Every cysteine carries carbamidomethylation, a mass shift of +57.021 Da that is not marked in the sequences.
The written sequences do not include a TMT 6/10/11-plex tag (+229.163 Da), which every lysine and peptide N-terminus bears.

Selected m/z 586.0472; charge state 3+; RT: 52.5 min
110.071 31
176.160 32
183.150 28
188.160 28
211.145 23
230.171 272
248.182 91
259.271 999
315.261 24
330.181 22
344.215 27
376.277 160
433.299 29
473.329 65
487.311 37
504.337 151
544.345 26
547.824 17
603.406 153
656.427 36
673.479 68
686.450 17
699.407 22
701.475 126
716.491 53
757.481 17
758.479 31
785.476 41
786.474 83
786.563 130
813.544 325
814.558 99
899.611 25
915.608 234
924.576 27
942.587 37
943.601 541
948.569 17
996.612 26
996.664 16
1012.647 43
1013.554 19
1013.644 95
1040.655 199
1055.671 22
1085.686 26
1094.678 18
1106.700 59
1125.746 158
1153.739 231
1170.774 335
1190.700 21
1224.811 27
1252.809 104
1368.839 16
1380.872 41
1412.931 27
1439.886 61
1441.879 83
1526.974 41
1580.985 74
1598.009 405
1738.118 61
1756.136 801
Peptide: NKLEPLVQK
ID confidence: almost certain, 99%
Modified residues: only the fixed ones
Elemental formula: C72[13C]12H145N16[15N]3O20
Cleavages seen: 8 of 8
Protein: Stage 0 sporulation protein J (spo0J, P26497)
Taxon: Bacillus subtilis
Order not fixed by the main ion series: none
Interpreted peaks: {"y1": 376.277, "y2": 504.337, "y3": 603.406, "y4": 716.491, "y5": 813.544, "y6": 942.587, "y7": 1055.671, "y8": 1412.931, "b1": 344.215, "b2": 701.475, "b3": 814.558, "b4": 943.601, "b5": 1040.655, "b6": 1153.739, "b7": 1252.809, "b8": 1380.872, "y2-NH3": 487.311, "y6-H2O": 924.576, "a2": 673.479, "a3": 786.563, "a4": 915.608, "a6": 1125.746, "a7": 1224.811, "parent": 1756.136, "intact tag": 230.171}

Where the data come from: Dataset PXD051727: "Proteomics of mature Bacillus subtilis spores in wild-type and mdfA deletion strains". Sample species: Bacillus subtilis PY79. Sample conditions: strain: PY79; material: mature spores; extract: high pH reversed-phase peptide fraction; fraction: 7. Digestion protease: trypsin. Run on Orbitrap Fusion.